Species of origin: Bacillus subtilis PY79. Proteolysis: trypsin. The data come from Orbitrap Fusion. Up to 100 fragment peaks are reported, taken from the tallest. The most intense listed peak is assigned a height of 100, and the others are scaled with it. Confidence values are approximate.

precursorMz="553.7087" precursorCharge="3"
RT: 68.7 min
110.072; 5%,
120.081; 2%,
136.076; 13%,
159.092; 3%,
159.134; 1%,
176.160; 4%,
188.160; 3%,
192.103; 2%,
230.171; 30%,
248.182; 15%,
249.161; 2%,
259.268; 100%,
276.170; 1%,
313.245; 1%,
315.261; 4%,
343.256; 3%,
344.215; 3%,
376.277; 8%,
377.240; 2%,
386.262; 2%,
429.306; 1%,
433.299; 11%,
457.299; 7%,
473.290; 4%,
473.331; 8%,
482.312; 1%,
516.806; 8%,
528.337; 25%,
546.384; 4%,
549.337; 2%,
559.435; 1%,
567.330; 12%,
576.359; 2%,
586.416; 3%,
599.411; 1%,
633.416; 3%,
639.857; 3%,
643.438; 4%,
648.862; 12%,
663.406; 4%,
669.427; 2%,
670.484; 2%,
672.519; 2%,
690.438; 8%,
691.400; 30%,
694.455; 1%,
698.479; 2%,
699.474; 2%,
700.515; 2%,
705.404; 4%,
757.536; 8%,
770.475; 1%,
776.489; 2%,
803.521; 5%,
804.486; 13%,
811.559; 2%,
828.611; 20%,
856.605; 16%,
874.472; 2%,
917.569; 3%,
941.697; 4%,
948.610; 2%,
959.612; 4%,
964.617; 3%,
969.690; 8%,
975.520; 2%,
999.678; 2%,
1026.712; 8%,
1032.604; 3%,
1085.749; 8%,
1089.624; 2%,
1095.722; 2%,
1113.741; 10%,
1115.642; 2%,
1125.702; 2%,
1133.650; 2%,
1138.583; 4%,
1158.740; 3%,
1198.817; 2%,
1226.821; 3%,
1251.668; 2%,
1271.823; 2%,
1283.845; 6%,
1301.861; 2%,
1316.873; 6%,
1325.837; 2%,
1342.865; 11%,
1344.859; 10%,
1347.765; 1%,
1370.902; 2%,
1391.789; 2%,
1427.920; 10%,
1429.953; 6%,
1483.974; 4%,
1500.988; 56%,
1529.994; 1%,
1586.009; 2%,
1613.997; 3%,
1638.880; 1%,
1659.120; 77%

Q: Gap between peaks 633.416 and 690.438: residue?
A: Gap of 57.022 observed, consistent with residue mass 57.021 for glycine (G).

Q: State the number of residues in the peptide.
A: Length: 10 residues.

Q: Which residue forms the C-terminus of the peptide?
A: K, lysine.

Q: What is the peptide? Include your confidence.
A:
1. (+229.16)-LK(+229.16)GVLGSLGK(+229.16) (99%)

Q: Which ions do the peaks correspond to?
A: 230.17 is intact tag; 315.26 is a1; 343.26 is b1; 376.28 is y1; 433.30 is y2; 546.38 is y3; 633.42 is y4; 672.52 is a2; 690.44 is y5; 700.52 is b2; 757.54 is b3; 803.52 is y6; 828.61 is a4; 856.61 is b4; 941.70 is a5; 959.61 is y8; 969.69 is b5; 1026.71 is b6; 1085.75 is a7; 1113.74 is b7; 1226.82 is b8; 1283.85 is b9; 1316.87 is y9; 1659.12 is p

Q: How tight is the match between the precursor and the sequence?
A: The calculated m/z comes out at 553.7094, for an error of -1.2 ppm.

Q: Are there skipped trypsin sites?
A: 1, on the C-terminal side of K2.

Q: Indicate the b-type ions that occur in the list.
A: b1, b2, b3, b4, b5, b6, b7, b8 and b9.